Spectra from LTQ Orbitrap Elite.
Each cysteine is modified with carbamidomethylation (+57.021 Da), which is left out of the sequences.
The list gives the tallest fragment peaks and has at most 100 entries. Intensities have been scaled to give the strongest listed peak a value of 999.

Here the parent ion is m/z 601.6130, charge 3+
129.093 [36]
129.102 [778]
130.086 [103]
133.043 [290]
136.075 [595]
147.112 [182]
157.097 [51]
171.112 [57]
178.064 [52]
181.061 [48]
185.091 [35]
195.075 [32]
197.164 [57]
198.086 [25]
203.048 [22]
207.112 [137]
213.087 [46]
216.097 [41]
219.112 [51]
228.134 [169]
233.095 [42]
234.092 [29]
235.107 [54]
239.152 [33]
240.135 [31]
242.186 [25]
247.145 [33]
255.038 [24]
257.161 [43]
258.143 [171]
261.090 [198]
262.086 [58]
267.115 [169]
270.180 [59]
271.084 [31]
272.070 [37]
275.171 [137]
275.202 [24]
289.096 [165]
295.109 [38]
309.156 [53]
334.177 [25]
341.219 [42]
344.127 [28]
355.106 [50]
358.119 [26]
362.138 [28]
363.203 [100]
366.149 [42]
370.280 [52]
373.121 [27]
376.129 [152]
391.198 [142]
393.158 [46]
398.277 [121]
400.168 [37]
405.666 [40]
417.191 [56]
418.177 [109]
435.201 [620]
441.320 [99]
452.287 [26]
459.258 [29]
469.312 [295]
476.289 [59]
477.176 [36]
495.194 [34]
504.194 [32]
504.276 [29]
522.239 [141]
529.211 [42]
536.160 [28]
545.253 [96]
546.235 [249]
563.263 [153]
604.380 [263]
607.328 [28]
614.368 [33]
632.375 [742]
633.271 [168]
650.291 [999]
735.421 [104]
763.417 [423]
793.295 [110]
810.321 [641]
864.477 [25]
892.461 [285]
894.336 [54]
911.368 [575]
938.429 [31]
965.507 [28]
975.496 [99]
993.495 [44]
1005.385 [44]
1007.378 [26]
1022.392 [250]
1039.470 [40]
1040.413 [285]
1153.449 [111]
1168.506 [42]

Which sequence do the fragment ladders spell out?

Converting the precursor at m/z 601.6130 (3+) to neutral mass gives 1801.817 Da.

In the y series, reading runs from the C-terminus and begins at water plus a proton (19.018):
y1 147.112: +128.094 = K
y2 275.171: +128.059 = Q
y3 435.201: +160.030 = C(+57.02)
y4 563.263: +128.062 = Q
y5 650.291: +87.028 = S
y6 810.321: +160.030 = C(+57.02)
y7 911.368: +101.047 = T
y8 1040.413: +129.045 = E
Whole peptide (MH+) minus the last y ion: 762.41 = residues left unassigned

b fragments, read from the N-terminus, starting with one proton (1.007):
b2 242.186: +241.179 = possibly K + L/I (order not shown)
b? 398.277: +156.091 = possibly R, or G + V (order not shown)
b? 469.312: +71.035 = A
b? 632.375: +163.063 = Y
b? 763.417: +131.042 = M
b? 892.461: +129.044 = E

Sequence with mass gaps: <241.179><156.091>AYMETCSQCQK.

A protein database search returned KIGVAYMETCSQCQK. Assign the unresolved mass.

241.179 Da is KI, whose residues add up to 241.179.
156.091 Da is GV, whose residues add up to 156.090.
Its calculated mass is 1801.816 Da, and the precursor gives 1801.817.

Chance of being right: 0.99
Fragment assignments: 147.112 y1; 275.171 y2; 435.201 y3; 563.263 y4; 650.291 y5; 810.321 y6; 405.666 y6^2; 911.368 y7; 1040.413 y8; 242.186 b2; 398.277 b4; 469.312 b5; 632.375 b6; 763.417 b7; 892.461 b8; 129.102 y1-H2O; 130.086 y1-NH3; 257.161 y2-H2O; 258.143 y2-NH3; 417.191 y3-H2O; 418.177 y3-NH3; 545.253 y4-H2O; 546.235 y4-NH3; 633.271 y5-NH3; 793.295 y6-NH3; 894.336 y7-NH3; 1022.392 y8-H2O; 1153.449 y9-H2O; 452.287 b5-NH3; 614.368 b6-H2O; 975.496 b9-H2O; 370.280 a4; 441.320 a5; 604.380 a6; 735.421 a7; 157.097 internal GV; 171.112 internal IG; 198.086 internal SQ-H2O; 207.112 internal AY-CO; 216.097 internal SQ; 228.134 internal GVA; 233.095 internal ME-CO; 234.092 internal TC-CO; 235.107 internal AY; 261.090 internal ME; 262.086 internal TC; 267.115 internal YM-CO; 270.180 internal IGV; 289.096 internal QC; 295.109 internal YM; 334.177 internal VAY; 341.219 internal IGVA; 344.127 internal MET-H2O; 358.119 internal CSQ-H2O; 362.138 internal MET; 366.149 internal AYM; 376.129 internal CSQ; 391.198 internal GVAY; 477.176 internal TCSQ; 495.194 internal AYME; 504.194 internal SQCQ; 536.160 internal CSQC; 133.043 immonium C(cam); 136.075 immonium Y